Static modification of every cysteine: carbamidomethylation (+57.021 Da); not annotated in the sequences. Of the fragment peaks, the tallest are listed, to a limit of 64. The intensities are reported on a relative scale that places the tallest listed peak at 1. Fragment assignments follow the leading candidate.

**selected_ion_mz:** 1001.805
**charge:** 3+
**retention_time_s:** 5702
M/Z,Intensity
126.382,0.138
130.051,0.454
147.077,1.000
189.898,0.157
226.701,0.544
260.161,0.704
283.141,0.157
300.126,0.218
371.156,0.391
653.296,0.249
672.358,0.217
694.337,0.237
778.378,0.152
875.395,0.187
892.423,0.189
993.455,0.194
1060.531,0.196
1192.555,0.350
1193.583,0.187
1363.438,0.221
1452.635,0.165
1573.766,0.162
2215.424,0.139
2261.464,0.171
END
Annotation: 147.08 y1 +Q, 260.16 y2 +I, 694.34 y6, 993.46 y9 +NGQ, 1192.56 y11 +AQ, 1573.77 y15, 778.38 b7, 892.42 b8 +N, 130.05 y1-NH3, 875.40 b8-NH3, 283.14 ANP internal, 371.16 PASD internal
Leading candidate: YLQSNTANPAPASDPGQVAQNGQPDSIIQ with a sodium ion in place of a proton (+21.982 Da) (unlocalised) - 0.40
Precursor neutral mass: 3002.393 Da

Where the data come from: Origin (species): Homo sapiens. The study asks how G-quadruplex structures in core promoter DNA influence transcription by identifying nuclear proteins that bind a biotin-labeled G4-forming core promoter DNA. Pull-downs with HEK293T nuclear extract were done with or without the G4-stabilizing ligand TMPyP4 (20 µM). The sample: strain: HEK293T; material: nuclear extract; extract: pull-down with biotinylated G4-containing core promoter DNA; treatment: vehicle (DMSO). Protease: trypsin. MS instrument: Orbitrap Exploris 480 | fragmentation: HCD.